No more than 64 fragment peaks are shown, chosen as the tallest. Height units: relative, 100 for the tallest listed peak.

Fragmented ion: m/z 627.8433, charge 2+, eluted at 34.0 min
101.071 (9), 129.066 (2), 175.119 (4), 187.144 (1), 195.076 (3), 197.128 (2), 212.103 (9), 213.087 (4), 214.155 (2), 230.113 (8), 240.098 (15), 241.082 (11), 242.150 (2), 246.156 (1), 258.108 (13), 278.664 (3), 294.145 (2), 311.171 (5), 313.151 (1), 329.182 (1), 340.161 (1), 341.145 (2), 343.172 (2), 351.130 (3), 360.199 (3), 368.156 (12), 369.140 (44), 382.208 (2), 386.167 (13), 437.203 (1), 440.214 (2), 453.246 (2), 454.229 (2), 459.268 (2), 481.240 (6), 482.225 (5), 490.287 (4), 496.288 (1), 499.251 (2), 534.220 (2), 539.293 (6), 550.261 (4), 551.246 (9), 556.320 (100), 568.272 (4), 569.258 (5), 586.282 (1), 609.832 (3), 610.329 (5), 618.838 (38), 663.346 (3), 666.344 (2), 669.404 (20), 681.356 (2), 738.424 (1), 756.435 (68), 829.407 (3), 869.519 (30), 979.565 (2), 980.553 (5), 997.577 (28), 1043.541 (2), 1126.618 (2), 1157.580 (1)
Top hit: QEQLSIPVNAR (leaning); else QEQISIPVNAR (doubtful)
I/L variants: identical fragment masses.
Observed mass: 1253.672 Da
Peaks accounted for for the first candidate: 556.320 = y5; 756.435 = y7; 369.140 = b3-NH3; 618.838 = parent-H2O(2+); 869.519 = y8; 997.577 = y9; 669.404 = y6; 240.098 = b2-H2O; 386.167 = b3; 258.108 = b2; 368.156 = b3-H2O; 241.082 = b2-NH3; 101.071 = a1; 230.113 = a2; 539.293 = y5-NH3; 481.240 = b4-H2O; 482.225 = b4-NH3; 311.171 = internal-PVN; 980.553 = y9-NH3; 569.258 = b5-NH3; 568.272 = b5-H2O; 490.287 = y9-H2O(2+); 175.119 = y1; 278.664 = y5(2+); 360.199 = y3; 343.172 = y3-NH3; 1126.618 = y10; 681.356 = b6-H2O; 499.251 = b4; 242.150 = internal-QL; 979.565 = y9-H2O; 214.155 = internal-QL-CO; 382.208 = internal-PVNA; 197.128 = internal-PV; 459.268 = y4; 738.424 = y7-H2O; 246.156 = y2; 329.182 = internal-QLS; 586.282 = b5

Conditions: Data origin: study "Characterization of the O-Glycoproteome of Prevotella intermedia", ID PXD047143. The sample was sourced from Prevotella intermedia ATCC 25611 = DSM 20706. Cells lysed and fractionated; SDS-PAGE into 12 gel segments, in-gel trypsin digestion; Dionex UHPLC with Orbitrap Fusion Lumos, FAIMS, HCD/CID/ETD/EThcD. Sample details: strain: ATCC 25611. Proteins were subjected to digestion with trypsin. The instrument in this experiment was Orbitrap Fusion Lumos.